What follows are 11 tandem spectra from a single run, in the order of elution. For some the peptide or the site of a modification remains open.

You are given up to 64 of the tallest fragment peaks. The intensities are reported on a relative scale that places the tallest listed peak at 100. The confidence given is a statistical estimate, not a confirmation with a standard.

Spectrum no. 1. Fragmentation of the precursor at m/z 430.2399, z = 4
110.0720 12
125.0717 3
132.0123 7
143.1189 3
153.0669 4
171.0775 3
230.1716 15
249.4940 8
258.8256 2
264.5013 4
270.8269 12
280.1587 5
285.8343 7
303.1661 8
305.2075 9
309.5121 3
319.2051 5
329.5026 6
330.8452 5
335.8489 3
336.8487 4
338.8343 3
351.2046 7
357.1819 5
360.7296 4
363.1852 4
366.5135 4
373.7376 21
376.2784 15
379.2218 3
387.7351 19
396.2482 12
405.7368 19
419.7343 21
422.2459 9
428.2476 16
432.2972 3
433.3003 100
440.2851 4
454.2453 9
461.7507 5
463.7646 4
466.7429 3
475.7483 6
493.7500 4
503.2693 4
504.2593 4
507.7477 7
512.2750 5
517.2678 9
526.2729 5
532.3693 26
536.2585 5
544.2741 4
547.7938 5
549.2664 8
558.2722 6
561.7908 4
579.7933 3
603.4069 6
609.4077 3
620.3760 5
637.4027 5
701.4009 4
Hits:
  (+229.16)-RAPM(+15.99)H(+15.99)C(+57.02)TAVGK(+229.16), tentative, 55%
  (+229.16)-RAP(+15.99)MH(+15.99)C(+57.02)TAVGK(+229.16), doubtful, 10%
  another sequence or form, doubtful, 35%
Observed mass: 1716.930 Da
Explained peaks (top candidate):
mz,ion
376.2784,y1
433.3003,y2
532.3693,y3
603.4069,y4
701.4009,b4
351.2046,b4++
507.7477,b6++
338.8343,b6+++
558.2722,b7++
440.2851,b2-NH3
637.4027,b4-CH4SO
549.2664,b7-H2O++
110.0720,H immonium
230.1716,cleaved tag

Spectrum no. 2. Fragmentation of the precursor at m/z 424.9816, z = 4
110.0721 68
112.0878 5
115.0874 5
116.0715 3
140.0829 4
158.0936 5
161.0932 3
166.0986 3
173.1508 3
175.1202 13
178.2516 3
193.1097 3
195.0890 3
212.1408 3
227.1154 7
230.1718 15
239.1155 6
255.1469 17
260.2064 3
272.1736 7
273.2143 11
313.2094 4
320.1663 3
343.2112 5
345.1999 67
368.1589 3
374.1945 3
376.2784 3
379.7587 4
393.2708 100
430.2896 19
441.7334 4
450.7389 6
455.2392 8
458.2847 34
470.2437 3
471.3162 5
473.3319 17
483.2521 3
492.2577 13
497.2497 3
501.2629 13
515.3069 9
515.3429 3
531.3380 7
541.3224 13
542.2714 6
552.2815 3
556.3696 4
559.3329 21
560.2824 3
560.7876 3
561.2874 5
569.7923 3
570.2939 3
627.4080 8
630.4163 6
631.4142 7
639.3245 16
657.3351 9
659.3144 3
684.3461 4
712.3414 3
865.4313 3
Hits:
  (+229.16)-DLTHTSRP(+15.99)SNAPR, tentative, 40%
  another sequence or form, tentative, 60%
Observed mass: 1695.897 Da
Explained peaks:
mz,ion
175.1202,y1
272.1736,y2
343.2112,y3
657.3351,y6
450.7389,y8++
501.2629,y9++
569.7923,y10++
345.1999,b1
458.2847,b2
559.3329,b3
158.0936,y1-NH3
255.1469,y2-NH3
639.3245,y6-H2O
320.1663,y6-H2O++
441.7334,y8-H2O++
492.2577,y9-H2O++
560.7876,y10-H2O++
541.3224,b3-H2O
430.2896,a2
531.3380,a3
239.1155,int(TH)
110.0721,H immonium
112.0878,R-NH3 immonium
230.1718,cleaved tag
570.2939,y10++ isotope

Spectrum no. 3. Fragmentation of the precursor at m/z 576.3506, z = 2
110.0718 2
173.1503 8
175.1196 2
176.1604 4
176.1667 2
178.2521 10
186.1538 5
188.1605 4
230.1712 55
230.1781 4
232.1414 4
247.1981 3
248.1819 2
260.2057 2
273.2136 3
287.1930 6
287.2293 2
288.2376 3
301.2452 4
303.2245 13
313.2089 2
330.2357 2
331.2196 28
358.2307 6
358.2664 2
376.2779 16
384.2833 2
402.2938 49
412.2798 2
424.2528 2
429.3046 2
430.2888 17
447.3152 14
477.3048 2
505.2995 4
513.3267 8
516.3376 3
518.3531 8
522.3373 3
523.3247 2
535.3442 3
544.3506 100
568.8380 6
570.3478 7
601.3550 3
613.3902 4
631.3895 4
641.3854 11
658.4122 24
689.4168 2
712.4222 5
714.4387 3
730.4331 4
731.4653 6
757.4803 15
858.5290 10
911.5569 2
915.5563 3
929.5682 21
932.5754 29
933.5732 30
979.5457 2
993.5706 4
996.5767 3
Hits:
  (+229.16)-TVM(+15.99)GAAK(+229.16), confident, 98%
Theoretical neutral mass: 1150.6786 Da
Bond coverage: 5 of 6
Source protein: Transcriptional regulator, AraC family (Dhaf_0011, B8FXX5)
Location: 139-145
Observed mass: 1150.687 Da
Cleavage: one end was not made by the enzyme
Explained peaks:
mz,ion
376.2779,y1
447.3152,y2
518.3531,y3
331.2196,b1
430.2888,b2
358.2664,y1-H2O
429.3046,y2-H2O
658.4122,y5-CH4SO
757.4803,y6-CH4SO
412.2798,b2-H2O
513.3267,b3-CH4SO
570.3478,b4-CH4SO
641.3854,b5-CH4SO
712.4222,b6-CH4SO
303.2245,a1
402.2938,a2
544.3506,parent-CH4SO++
230.1712,cleaved tag

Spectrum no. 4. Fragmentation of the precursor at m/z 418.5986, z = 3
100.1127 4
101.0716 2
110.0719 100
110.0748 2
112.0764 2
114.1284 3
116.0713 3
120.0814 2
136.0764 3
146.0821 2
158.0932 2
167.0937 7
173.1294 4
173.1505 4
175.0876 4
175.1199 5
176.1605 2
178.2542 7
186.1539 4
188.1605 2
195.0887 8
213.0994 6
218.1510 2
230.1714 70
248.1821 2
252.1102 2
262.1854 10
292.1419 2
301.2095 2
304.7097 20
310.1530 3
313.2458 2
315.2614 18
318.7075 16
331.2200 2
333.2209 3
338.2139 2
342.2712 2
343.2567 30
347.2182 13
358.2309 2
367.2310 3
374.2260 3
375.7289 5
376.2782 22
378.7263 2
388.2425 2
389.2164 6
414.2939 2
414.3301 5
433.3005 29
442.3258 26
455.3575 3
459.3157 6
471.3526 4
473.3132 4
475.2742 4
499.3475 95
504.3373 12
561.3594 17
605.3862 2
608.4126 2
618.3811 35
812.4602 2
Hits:
  (+229.16)-LVGHGGAGK(+229.16), confident, 99%
Theoretical neutral mass: 1252.7658 Da
Bond coverage: 8 of 8
Source protein: Elongation factor G (Dhaf_2972, B8FYS2)
Location: 14-22
Observed mass: 1252.774 Da
Cleavage: one end was not made by the enzyme
Explained peaks:
mz,ion
376.2782,y1
433.3005,y2
504.3373,y3
561.3594,y4
618.3811,y5
812.4602,y7
343.2567,b1
442.3258,b2
499.3475,b3
318.7075,b4++
347.2182,b5++
375.7289,b6++
338.2139,b5-H2O++
315.2614,a1
414.3301,a2
471.3526,a3
167.0937,int(GH-CO)
195.0887,int(GH)
252.1102,int(GHG)
110.0719,H immonium
230.1714,cleaved tag

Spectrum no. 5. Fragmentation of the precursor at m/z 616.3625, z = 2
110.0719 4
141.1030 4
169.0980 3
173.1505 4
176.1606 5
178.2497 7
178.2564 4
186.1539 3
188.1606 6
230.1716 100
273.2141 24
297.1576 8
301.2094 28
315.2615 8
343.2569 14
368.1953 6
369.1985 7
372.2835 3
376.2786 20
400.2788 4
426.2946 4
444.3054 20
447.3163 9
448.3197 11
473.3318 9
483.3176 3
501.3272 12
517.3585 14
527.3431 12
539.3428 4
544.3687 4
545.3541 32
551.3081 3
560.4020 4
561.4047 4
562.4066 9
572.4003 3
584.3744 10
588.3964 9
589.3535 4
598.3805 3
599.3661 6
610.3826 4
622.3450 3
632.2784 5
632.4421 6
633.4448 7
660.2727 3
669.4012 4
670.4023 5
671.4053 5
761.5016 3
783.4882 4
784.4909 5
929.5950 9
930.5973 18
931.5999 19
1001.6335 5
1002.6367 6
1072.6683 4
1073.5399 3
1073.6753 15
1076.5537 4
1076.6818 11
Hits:
  (+229.16)-ASYAAYK(+229.16), tentative, 50%
  another sequence or form, tentative, 50%
Observed mass: 1230.710 Da
Explained peaks:
mz,ion
376.2786,y1
539.3428,y2
610.3826,y3
301.2094,b1
551.3081,b3
622.3450,b4
273.2141,a1
230.1716,cleaved tag

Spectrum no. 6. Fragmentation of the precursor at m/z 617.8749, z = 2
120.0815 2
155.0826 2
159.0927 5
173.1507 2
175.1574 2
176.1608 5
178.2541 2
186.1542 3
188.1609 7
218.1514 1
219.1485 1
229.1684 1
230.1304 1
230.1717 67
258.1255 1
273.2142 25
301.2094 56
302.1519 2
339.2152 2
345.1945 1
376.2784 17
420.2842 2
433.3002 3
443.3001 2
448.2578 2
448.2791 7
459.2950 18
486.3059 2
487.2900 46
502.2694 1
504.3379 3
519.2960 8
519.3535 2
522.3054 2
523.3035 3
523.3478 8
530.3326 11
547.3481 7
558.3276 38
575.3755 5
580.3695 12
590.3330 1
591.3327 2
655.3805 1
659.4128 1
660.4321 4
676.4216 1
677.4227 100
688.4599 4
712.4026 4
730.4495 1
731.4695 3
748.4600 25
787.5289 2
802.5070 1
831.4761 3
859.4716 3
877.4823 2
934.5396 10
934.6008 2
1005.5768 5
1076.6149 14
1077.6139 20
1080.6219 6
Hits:
  (+229.16)-AWAPGFK(+229.16), confident, 99%
Theoretical neutral mass: 1233.7276 Da
Bond coverage: 6 of 6
Source protein: Diaminopimelate decarboxylase (lysA, B8G0D4)
Location: 44-50
Observed mass: 1233.735 Da
Cleavage: one end was not made by the enzyme
Explained peaks:
mz,ion
376.2784,y1
523.3478,y2
580.3695,y3
677.4227,y4
339.2152,y4++
748.4600,y5
934.5396,y6
301.2094,b1
487.2900,b2
558.3276,b3
655.3805,b4
712.4026,b5
859.4716,b6
659.4128,y4-H2O
273.2142,a1
459.2950,a2
530.3326,a3
831.4761,a6
155.0826,int(PG)
230.1304,int(WA-CO)
258.1255,int(WA)
302.1519,int(PGF)
120.0815,F immonium
159.0927,W immonium
230.1717,cleaved tag

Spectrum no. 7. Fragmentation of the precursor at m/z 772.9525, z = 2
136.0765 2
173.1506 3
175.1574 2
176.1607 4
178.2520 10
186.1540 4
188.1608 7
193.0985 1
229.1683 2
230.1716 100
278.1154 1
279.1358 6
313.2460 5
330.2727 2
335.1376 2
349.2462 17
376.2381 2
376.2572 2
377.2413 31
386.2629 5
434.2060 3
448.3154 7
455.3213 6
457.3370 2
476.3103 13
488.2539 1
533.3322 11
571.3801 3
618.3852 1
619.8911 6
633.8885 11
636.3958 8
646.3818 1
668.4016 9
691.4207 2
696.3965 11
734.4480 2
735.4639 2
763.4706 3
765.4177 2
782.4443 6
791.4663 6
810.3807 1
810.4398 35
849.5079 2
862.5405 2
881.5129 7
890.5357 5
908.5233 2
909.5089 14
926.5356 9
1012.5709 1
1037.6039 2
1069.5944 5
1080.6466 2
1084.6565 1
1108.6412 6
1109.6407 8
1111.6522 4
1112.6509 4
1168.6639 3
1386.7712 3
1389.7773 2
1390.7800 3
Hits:
  (+229.16)-FVGYNVK(+229.16)PY, confident, 99%
Theoretical neutral mass: 1543.8804 Da
Bond coverage: 7 of 8
Source protein: Glycosyl transferase family 2 (Dhaf_4188, B8FTV3)
Location: 234-242
Observed mass: 1543.890 Da
Cleavage: one end was not made by the enzyme
Explained peaks:
mz,ion
279.1358,y2
636.3958,y3
735.4639,y4
849.5079,y5
1012.5709,y6
1069.5944,y7
1168.6639,y8
377.2413,b1
476.3103,b2
533.3322,b3
696.3965,b4
810.4398,b5
909.5089,b6
633.8885,b7++
618.3852,y3-H2O
349.2462,a1
448.3154,a2
668.4016,a4
782.4443,a5
881.5129,a6
335.1376,int(GYN)
434.2060,int(VGYN)
571.3801,int(NVK(+229.16))
734.4480,int(YNVK(+229.16))
136.0765,Y immonium
230.1716,cleaved tag

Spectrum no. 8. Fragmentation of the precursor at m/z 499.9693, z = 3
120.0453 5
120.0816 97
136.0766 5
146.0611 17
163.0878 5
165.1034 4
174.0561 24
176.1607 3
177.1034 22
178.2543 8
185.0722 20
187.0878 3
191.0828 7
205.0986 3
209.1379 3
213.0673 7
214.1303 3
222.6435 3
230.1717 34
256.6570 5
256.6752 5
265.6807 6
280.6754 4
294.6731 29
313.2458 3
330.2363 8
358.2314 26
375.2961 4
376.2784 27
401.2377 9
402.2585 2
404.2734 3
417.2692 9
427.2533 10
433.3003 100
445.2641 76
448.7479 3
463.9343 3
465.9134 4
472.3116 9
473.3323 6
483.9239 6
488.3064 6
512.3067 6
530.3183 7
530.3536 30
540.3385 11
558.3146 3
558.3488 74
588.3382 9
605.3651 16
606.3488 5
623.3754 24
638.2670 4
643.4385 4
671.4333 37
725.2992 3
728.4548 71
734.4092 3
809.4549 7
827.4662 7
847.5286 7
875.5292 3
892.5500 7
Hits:
  (+229.16)-QSILGFW(+3.99)GK(+229.16), fairly confident, 90%
Theoretical neutral mass: 1496.8757 Da
Bond coverage: 8 of 8
Source protein: Flagellar M-ring protein (Dhaf_4150, B8FTR6)
Location: 10-18
Observed mass: 1496.886 Da
Explained peaks:
mz,ion
376.2784,y1
433.3003,y2
623.3754,y3
827.4662,y5
358.2314,b1
445.2641,b2
558.3488,b3
671.4333,b4
728.4548,b5
875.5292,b6
605.3651,y3-H2O
606.3488,y3-NH3
427.2533,b2-H2O
540.3385,b3-H2O
330.2363,a1
417.2692,a2
530.3536,a3
643.4385,a4
847.5286,a6
177.1034,int(GF-CO)
205.0986,int(GF)
120.0816,F immonium
230.1717,cleaved tag

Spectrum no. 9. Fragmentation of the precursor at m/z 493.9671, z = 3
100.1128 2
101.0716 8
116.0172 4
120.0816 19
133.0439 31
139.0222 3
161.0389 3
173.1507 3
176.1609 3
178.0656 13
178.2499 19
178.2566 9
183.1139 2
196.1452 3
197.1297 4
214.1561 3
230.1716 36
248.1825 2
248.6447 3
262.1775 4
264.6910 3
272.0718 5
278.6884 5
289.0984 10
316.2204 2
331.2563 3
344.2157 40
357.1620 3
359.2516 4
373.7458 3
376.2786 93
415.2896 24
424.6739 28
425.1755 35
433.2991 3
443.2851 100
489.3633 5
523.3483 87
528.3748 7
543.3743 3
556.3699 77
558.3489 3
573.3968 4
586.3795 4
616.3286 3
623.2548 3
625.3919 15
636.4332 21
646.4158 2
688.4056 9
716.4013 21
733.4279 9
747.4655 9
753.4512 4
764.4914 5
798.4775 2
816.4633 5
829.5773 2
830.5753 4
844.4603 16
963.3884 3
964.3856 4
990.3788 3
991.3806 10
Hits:
  (+229.16)-NVLC(+57.02)QLFK(+229.16), confident, 99%
Theoretical neutral mass: 1478.8685 Da
Bond coverage: 7 of 7
Source protein: Probable transaldolase (tal, B8FZ81)
Location: 187-194
Observed mass: 1478.879 Da
Cleavage: one end was not made by the enzyme
Explained peaks:
mz,ion
376.2786,y1
523.3483,y2
262.1775,y2++
636.4332,y3
764.4914,y4
344.2157,b1
443.2851,b2
556.3699,b3
716.4013,b4
844.4603,b5
359.2516,y1-NH3
747.4655,y4-NH3
316.2204,a1
415.2896,a2
528.3748,a3
688.4056,a4
816.4633,a5
289.0984,int(C(+57.02)Q)
101.0716,Q immonium
120.0816,F immonium
133.0439,C(cam) immonium
230.1716,cleaved tag

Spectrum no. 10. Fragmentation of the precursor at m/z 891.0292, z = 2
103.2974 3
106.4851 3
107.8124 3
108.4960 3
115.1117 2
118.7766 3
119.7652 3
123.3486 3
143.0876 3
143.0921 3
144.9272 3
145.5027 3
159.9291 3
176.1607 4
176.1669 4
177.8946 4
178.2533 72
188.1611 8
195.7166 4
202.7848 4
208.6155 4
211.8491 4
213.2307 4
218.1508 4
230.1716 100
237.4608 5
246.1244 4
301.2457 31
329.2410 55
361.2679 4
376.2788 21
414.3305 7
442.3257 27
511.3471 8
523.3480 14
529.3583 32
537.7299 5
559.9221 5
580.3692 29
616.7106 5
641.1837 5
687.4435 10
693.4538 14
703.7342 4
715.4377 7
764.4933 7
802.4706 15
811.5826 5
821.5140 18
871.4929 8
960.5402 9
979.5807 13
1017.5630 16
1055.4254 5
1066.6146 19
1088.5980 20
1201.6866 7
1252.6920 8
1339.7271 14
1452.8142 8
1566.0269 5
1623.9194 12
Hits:
  (+229.16)-VISWSSAGALGFK(+229.16), confident, 99%
Theoretical neutral mass: 1780.0289 Da
Bond coverage: 11 of 12
Source protein: Small ribosomal subunit protein uS11 (rpsK, B8G1Z2)
Location: 41-53
Observed mass: 1780.044 Da
Cleavage: one end was not made by the enzyme
Explained peaks:
mz,ion
376.2788,y1
523.3480,y2
580.3692,y3
693.4538,y4
764.4933,y5
821.5140,y6
979.5807,y8
1066.6146,y9
1252.6920,y10
1339.7271,y11
1452.8142,y12
329.2410,b1
442.3257,b2
529.3583,b3
715.4377,b4
802.4706,b5
960.5402,b7
1017.5630,b8
1088.5980,b9
1201.6866,b10
511.3471,b3-H2O
871.4929,b6-H2O
301.2457,a1
414.3305,a2
687.4435,a4
230.1716,cleaved tag

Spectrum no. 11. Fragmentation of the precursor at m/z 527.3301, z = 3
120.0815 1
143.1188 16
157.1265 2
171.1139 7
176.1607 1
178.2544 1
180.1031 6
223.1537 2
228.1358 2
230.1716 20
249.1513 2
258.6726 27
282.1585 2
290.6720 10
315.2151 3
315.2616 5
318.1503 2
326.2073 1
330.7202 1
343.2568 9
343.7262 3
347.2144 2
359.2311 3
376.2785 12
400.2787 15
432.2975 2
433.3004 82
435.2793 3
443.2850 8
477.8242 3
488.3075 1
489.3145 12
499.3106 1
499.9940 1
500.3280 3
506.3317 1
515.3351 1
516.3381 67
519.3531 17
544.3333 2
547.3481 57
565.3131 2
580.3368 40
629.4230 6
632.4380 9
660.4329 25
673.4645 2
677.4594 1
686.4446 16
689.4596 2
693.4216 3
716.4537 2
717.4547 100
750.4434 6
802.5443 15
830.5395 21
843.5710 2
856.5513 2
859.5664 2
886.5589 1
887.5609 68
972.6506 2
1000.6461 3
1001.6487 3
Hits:
  (+229.16)-IGFIGLGIM(+15.99)GK(+229.16), confident, 99%
Theoretical neutral mass: 1578.9573 Da
Bond coverage: 10 of 10
Source protein: 2-hydroxy-3-oxopropionate reductase (Dhaf_1173, B8G116)
Location: 3-13
Observed mass: 1578.968 Da
Explained peaks:
mz,ion
376.2785,y1
433.3004,y2
580.3368,y3
290.6720,y3++
693.4216,y4
347.2144,y4++
750.4434,y5
343.2568,b1
400.2787,b2
547.3481,b3
660.4329,b4
717.4547,b5
830.5395,b6
887.5609,b7
1000.6461,b8
516.3381,y3-CH4SO
258.6726,y3-CH4SO++
282.1585,y3-NH3++
629.4230,y4-CH4SO
315.2151,y4-CH4SO++
686.4446,y5-CH4SO
856.5513,y7-CH4SO
315.2616,a1
519.3531,a3
632.4380,a4
689.4596,a5
802.5443,a6
859.5664,a7
972.6506,a8
143.1188,int(IG-CO)
171.1139,int(IG)
228.1358,int(GLG)
318.1503,int(GIM(+15.99))
120.0815,F immonium
230.1716,cleaved tag
1001.6487,b8 isotope

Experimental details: The material is from Desulfitobacterium hafniense DCB-2. The sample: strain: DCB-2; material: cells; extract: OFF-Gel peptide fraction; fraction: 12. Enzyme used for proteolysis: trypsin. Fragmentation was carried out by HCD, with Orbitrap Fusion Lumos as the instrument.